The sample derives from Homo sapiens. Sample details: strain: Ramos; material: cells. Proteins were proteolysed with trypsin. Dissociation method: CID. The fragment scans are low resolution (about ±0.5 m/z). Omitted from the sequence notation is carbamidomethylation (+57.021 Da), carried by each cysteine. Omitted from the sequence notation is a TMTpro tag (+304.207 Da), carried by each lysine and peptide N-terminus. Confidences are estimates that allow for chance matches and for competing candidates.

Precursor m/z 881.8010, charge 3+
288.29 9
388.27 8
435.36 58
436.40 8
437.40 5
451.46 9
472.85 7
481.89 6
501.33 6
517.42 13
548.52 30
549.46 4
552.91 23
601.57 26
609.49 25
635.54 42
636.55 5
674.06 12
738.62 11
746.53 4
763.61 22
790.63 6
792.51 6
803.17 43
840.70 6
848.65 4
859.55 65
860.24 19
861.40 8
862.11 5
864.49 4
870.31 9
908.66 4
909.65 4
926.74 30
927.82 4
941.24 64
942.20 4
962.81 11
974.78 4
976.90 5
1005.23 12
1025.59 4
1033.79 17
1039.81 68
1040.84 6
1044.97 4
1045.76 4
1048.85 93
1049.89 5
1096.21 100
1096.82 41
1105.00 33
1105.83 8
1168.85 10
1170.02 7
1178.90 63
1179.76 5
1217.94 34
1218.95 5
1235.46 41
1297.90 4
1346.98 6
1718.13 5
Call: LGDAETAAAIEEEIYQSLFLR (very strong)
Molecular formula: C112[13C]7H188N26[15N]2O39 | Monoisotopic mass: 2642.3764 Da | Intensity explained: 79% | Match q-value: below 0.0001 | Measured neutral mass: 2642.381 Da | Residues the ladder does not order: L1-E5, T6-A7
What each peak is: {"b18-H2O 2+": 1096.21, "b17 2+": 1048.85, "y8": 1039.81, "b14 2+": 859.55, "b15 2+": 941.24, "b19 2+": 1178.90, "y3": 435.36, "b13 2+": 803.17, "y5": 635.54, "b20 2+": 1235.46, "b10": 1217.94, "y4": 548.52, "y7": 926.74, "b10 2+": 609.49, "b9 2+": 552.91, "y6": 763.61, "b8": 1033.79, "b8 2+": 517.42, "b11 2+": 674.06, "b16 2+": 1005.23, "b12 2+": 738.62, "b7": 962.81, "y9": 1168.85, "y2": 288.29, "y3 13C": 436.40, "y9 13C": 1170.02, "y8 13C": 1040.84, "b5": 790.63, "b11": 1346.98, "b10 13C": 1218.95, "b14": 1718.13, "y5 13C": 636.55, "y7-H2O": 908.66, "y10": 1297.90, "y4 13C": 549.46, "y6-NH3": 746.53}